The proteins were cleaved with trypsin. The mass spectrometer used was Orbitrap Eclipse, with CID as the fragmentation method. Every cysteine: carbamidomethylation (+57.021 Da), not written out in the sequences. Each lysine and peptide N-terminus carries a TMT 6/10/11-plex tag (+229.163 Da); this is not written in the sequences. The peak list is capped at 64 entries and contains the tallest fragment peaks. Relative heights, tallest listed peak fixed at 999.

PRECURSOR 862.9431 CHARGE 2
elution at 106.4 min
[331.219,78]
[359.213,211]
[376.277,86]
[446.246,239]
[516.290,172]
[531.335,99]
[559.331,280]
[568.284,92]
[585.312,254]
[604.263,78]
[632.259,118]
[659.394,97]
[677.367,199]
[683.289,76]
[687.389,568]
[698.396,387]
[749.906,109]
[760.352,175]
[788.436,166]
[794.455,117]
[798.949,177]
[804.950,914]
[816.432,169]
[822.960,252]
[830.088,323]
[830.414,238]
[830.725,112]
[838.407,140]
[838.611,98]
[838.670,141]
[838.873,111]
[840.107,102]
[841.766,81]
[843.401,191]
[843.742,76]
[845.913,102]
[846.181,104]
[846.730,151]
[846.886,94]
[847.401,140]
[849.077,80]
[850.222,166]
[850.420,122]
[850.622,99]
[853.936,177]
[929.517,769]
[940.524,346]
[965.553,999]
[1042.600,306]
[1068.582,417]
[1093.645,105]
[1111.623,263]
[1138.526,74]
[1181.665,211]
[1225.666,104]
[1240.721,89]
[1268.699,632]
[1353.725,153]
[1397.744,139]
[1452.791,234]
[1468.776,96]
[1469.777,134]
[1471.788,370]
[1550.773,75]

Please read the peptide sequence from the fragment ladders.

Precursor: m/z 862.9431; charge: 2+; neutral mass: 1723.872 Da.

From the N-terminus, the b series, with one proton (1.007) as its origin:
b1 359.213: +358.206 = E with the terminal +229.16
b2 446.246: +87.033 = S
b3 559.331: +113.085 = L/I
b4 687.389: +128.058 = Q
b5 816.432: +129.043 = E
b6 929.517: +113.085 = L/I
b7 1042.600: +113.083 = L/I
b? 1550.773: +508.173 = a gap, not read here
Delta mass, final b ion to full peptide (MH+ minus water): 156.10 = R

Sequence with mass gaps: ESLQELL{508.173}R. L stands for leucine or isoleucine, which have the same mass.

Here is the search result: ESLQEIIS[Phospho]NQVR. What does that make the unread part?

508.173 Da is S[Phospho]NQV, whose residues add up to 508.168.
Peptide mass: 1723.871 Da (calculated).

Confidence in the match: 99%
Peak identities: 331.219 = a1 | 359.213 = b1 | 446.246 = b2 | 516.290 = y4 | 531.335 = a3 | 559.331 = b3 | 585.312 = y5-H3PO4 | 659.394 = a4 | 683.289 = y5 | 687.389 = b4 | 698.396 = y6-H3PO4 | 788.436 = a5 | 816.432 = b5 | 853.936 = precursor-H2O(2+) | 929.517 = b6 | 940.524 = y8-H3PO4 | 1042.600 = b7 | 1068.582 = y9-H3PO4 | 1111.623 = b8-H3PO4 | 1181.665 = y10-H3PO4 | 1225.666 = b9-H3PO4 | 1268.699 = y11-H3PO4 | 1353.725 = b10-H3PO4 | 1452.791 = b11-H3PO4 | 1550.773 = b11